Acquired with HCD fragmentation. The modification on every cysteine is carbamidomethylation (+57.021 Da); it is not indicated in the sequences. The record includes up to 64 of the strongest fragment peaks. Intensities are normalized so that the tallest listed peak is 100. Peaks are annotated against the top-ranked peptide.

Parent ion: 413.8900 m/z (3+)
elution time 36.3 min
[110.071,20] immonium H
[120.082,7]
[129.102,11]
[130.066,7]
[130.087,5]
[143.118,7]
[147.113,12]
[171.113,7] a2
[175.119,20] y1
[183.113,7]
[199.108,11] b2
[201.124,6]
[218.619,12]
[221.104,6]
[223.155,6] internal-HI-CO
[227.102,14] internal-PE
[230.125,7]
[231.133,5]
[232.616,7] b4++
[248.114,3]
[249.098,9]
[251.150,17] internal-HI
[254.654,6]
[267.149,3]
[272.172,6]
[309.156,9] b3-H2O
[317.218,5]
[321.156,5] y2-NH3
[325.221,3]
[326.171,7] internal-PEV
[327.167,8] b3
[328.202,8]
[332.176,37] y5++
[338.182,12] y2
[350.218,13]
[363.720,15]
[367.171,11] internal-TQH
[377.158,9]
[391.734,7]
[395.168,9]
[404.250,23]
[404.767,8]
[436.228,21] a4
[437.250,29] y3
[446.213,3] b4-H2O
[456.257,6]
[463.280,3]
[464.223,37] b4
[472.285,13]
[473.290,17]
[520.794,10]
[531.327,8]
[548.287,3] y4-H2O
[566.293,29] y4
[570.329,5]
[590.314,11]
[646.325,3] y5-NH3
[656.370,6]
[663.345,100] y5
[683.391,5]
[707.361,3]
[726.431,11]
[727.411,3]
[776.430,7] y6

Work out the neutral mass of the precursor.
The calculation (m/z − 1.00728) × 3 returns 1238.648 Da.

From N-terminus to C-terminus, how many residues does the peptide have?
10 amino acid residues.

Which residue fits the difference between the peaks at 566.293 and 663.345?
A difference of 97.052 is observed; it matches proline (P), residue mass 97.053.

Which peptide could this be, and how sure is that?
PTQHIPEVYR
Conf.: good

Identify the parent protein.
BTB/POZ domain-containing protein KCTD14 (KCTD14, Q9BQ13), residues 99 to 108.

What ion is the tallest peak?
m/z 663.345 is identified as y5, representing the last 5 residues (PEVYR), charge 1+.

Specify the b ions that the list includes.
b2, b3 and b4.